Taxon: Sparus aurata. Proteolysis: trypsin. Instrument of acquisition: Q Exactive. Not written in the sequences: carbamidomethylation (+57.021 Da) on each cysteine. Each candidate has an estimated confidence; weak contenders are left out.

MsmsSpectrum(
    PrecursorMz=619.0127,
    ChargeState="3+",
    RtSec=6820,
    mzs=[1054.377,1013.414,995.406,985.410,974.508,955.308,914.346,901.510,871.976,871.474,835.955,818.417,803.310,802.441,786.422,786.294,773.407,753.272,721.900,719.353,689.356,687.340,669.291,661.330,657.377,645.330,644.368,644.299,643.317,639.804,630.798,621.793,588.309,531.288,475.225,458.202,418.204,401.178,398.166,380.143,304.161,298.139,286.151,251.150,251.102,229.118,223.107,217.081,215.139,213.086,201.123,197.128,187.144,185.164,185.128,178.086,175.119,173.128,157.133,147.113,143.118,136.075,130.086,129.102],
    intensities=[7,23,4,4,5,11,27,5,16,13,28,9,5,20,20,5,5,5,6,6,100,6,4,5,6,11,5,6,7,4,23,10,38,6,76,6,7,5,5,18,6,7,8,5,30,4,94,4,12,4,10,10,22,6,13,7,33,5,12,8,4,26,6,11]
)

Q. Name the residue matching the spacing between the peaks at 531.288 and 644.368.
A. Peak-to-peak difference 113.080; matches leucine or isoleucine (L/I), residue mass 113.084.

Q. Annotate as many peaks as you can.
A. 175.119 y1; 304.161 y2; 531.288 y4; 644.368 y5; 657.377 y11++; 721.900 y12++; 786.422 y13++; 835.955 y14++; 871.474 y15++; 185.128 b2; 286.151 y2-H2O; 157.133 a2; 871.976 y15++ 13C

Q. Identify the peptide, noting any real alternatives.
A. LAVEETRGELLLNLER - 95%

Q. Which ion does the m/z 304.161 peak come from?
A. The ion y2 accounts for m/z 304.161: the last 2 residues (ER), charge 1+.

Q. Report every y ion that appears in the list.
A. y1, y2, y4, y5, y11, y12, y13, y14 and y15.